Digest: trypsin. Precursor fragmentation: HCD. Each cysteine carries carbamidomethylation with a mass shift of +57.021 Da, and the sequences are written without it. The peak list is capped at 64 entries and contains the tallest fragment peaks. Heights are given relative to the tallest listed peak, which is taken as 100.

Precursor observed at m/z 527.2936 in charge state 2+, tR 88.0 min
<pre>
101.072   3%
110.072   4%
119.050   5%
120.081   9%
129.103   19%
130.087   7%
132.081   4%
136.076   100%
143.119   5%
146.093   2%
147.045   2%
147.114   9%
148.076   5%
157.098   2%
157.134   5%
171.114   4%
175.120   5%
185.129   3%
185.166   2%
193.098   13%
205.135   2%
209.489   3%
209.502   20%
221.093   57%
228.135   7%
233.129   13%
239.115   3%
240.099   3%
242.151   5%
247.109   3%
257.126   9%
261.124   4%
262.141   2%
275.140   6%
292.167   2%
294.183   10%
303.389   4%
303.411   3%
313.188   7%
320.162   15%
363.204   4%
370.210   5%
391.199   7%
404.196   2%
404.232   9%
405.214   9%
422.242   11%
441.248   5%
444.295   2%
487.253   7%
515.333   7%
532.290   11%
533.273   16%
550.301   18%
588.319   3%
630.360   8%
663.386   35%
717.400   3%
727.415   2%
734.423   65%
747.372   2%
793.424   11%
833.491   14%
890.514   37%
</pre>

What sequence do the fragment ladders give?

Taking the precursor at m/z 527.2936 with its charge of 2+, we get a neutral mass of 1052.573 Da.

y ions, from the C-terminus, starting at water plus a proton (19.018):
y1 147.114: +128.096 = K
y2 294.183: +147.069 = F
y3 422.242: +128.059 = Q
y4 550.301: +128.059 = Q
y5 663.386: +113.085 = L/I
y6 734.423: +71.037 = A
y7 833.491: +99.068 = V
y8 890.514: +57.023 = G
The last y ion falls 163.07 short of MH+, which corresponds to Y

b ladder as read from the N-terminus, with a proton (1.007) as the base:
b2 221.093: +220.086 = possibly G + Y
b3 320.162: +99.069 = V
b4 391.199: +71.037 = A

The matched sequence, YGVAIQQFK, has a theoretical mass of 1052.565 Da. Caveat: nothing in these steps tells L from I.

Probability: 99%
Annotated peaks: [(147.114, "y1"), (294.183, "y2"), (422.242, "y3"), (550.301, "y4"), (663.386, "y5"), (734.423, "y6"), (833.491, "y7"), (890.514, "y8"), (221.093, "b2"), (320.162, "b3"), (391.199, "b4"), (129.103, "y1-H2O"), (130.087, "y1-NH3"), (404.232, "y3-H2O"), (405.214, "y3-NH3"), (532.290, "y4-H2O"), (533.273, "y4-NH3"), (717.400, "y6-NH3"), (193.098, "a2"), (292.167, "a3"), (363.204, "a4"), (143.119, "int(VA-CO)"), (157.098, "int(GV)"), (157.134, "int(AI-CO)"), (171.114, "int(VA)"), (185.129, "int(AI)"), (228.135, "int(GVA)"), (242.151, "int(IQ)"), (257.126, "int(QQ)"), (313.188, "int(AIQ)"), (370.210, "int(IQQ)"), (404.196, "int(QQF)"), (441.248, "int(AIQQ)"), (101.072, "Q immonium"), (120.081, "F immonium"), (136.076, "Y immonium")]